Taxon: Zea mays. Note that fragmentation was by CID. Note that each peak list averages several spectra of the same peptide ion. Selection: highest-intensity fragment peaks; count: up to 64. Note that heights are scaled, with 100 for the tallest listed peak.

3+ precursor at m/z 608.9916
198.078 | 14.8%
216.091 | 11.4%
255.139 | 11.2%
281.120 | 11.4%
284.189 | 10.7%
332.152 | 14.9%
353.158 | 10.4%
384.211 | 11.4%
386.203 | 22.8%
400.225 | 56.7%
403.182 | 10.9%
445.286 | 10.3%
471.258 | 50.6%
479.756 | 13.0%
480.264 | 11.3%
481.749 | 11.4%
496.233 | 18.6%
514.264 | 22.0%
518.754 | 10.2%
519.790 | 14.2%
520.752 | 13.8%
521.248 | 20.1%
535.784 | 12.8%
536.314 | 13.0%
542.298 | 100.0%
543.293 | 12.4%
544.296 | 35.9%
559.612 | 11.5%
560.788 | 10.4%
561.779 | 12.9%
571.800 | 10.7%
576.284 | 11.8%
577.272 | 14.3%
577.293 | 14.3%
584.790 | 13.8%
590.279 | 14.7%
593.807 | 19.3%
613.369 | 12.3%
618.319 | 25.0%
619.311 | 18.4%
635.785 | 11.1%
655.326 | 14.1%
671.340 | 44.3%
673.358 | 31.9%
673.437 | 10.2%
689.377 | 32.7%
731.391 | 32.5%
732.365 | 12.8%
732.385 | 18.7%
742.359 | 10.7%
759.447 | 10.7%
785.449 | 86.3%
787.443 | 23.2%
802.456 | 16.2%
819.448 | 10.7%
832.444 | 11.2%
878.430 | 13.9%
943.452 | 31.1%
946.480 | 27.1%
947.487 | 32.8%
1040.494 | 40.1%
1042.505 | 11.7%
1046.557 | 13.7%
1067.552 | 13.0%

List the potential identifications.
LPYAVQLPGGSAEAAGAPR
Chance of being right: 0.99

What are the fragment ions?
| m/z | ion |
|---|---|
| 400.225 | y4 |
| 471.258 | y5 |
| 542.298 | y6 |
| 671.340 | y7 |
| 742.359 | y8 |
| 943.452 | y11 |
| 1040.494 | y12 |
| 520.752 | y12^2+ |
| 577.293 | y13^2+ |
| 544.296 | b5 |
| 785.449 | b7 |
| 255.139 | y2-NH3 |
| 655.326 | b6-NH3 |
| 216.091 | internal-GSA |
| 332.152 | internal-PYA |
| 543.293 | y6 13C |

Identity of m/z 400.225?
You are looking at y4 at m/z 400.225, which corresponds to the last 4 residues (GAPR), charge 1+.

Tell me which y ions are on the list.
y4, y5, y6, y7, y8, y11, y12 and y13.

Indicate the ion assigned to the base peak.
The ion y6 accounts for m/z 542.298: the last 6 residues (AAGAPR), charge 1+.

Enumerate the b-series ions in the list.
b5 and b7.